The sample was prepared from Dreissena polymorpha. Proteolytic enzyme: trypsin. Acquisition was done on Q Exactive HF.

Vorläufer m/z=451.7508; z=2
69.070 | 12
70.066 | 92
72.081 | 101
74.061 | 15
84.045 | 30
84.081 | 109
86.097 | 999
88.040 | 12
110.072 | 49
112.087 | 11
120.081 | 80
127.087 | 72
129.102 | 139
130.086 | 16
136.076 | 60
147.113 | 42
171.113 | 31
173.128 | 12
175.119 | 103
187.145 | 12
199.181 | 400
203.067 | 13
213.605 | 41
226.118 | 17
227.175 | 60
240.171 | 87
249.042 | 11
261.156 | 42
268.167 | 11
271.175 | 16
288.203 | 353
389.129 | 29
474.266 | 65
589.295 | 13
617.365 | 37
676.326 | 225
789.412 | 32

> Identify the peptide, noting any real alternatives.
LISDADLR, probability 0.99

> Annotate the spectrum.
Imm-L/I (86.097); Imm-D (88.040); Imm-R-NH3 (112.087); y1 (175.119); a2 (199.181); internal SD (203.067); b2 (227.175); y2-NH3 (271.175); y2 (288.203); internal SDAD (389.129); y4 (474.266); y5 (589.295); y6 (676.326); y7 (789.412)

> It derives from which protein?
Ion transport domain-containing protein (DPMN_086647, A0A9D4KRK1), residues 106 to 113.

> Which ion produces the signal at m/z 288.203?
The ion at m/z 288.203 is y2, corresponding to the last 2 residues (LR), charge 1+.

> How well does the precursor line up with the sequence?
Calc. m/z 451.7507, error +0.2 ppm.

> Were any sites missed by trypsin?
It has none.